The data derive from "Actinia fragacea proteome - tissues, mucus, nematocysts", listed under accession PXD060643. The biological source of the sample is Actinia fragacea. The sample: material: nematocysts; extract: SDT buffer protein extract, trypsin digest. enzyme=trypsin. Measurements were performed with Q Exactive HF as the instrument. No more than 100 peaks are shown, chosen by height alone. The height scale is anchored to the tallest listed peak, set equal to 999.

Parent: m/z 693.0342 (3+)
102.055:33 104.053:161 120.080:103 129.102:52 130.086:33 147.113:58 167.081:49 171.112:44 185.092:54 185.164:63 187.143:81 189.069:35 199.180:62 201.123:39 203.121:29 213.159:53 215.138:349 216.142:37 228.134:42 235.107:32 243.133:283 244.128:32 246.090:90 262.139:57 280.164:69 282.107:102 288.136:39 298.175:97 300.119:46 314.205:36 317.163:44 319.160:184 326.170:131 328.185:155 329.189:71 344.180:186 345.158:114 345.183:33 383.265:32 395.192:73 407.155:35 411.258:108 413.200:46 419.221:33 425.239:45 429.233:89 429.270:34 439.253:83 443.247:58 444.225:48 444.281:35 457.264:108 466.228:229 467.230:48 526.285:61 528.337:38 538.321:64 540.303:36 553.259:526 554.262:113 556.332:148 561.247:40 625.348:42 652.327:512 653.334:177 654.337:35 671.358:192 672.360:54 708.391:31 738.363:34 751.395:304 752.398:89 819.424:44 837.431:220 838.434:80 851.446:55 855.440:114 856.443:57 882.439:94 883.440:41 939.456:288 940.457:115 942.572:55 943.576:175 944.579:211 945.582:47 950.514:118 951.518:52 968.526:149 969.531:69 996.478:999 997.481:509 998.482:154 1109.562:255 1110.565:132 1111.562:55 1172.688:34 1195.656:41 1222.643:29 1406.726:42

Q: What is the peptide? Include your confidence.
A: LETLVDPSLIGGMVVSFGDK
ID confidence: confident
Also possible: n/a

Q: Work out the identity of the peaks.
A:
102.06: Imm-E
104.05: Imm-M
120.08: Imm-F
129.10: y1-H2O
130.09: y1-NH3
147.11: y1
167.08: int PS-H2O
171.11: int IG
185.09: int PS
185.16: int LV-CO
189.07: int GM
201.12: int SL
213.16: int LV
215.14: a2
216.14: a2 M+1
228.13: int IGG
235.11: int SF
243.13: b2
244.13: y2-H2O
246.09: int GGM
262.14: y2
280.16: int PSL-H2O
282.11: int DPS-H2O
288.14: int GMV
298.18: int PSL
300.12: int DPS
314.21: int TLV
319.16: y3
326.17: b3-H2O
328.19: int LVD
329.19: int LVD M+1
344.18: b3
345.16: int GGMV
345.18: b3 M+1
407.16: int SFGD
411.26: int PSLI
413.20: int DPSL
425.24: int LVDP
429.23: int TLVD
429.27: a4
439.25: b4-H2O
443.25: int ETLV
457.26: b4
466.23: y4
467.23: y4 M+1
528.34: a5
538.32: b5-H2O
553.26: y5
554.26: y5 M+1
556.33: b5
652.33: y6
653.33: y6 M+1
654.34: y6 M+2
671.36: b6
672.36: b6 M+1
751.40: y7
752.40: y7 M+1
837.43: b8-H2O
838.43: b8-H2O M+1
855.44: b8
856.44: b8 M+1
882.44: y8
883.44: y8 M+1
939.46: y9
940.46: y9 M+1
950.51: b9-H2O
951.52: b9-H2O M+1
968.53: b9
969.53: b9 M+1
996.48: y10
997.48: y10 M+1
998.48: y10 M+2
1109.56: y11
1110.57: y11 M+1
1111.56: y11 M+2
1195.66: b12
1222.64: y12
1406.73: y14

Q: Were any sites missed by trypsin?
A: None.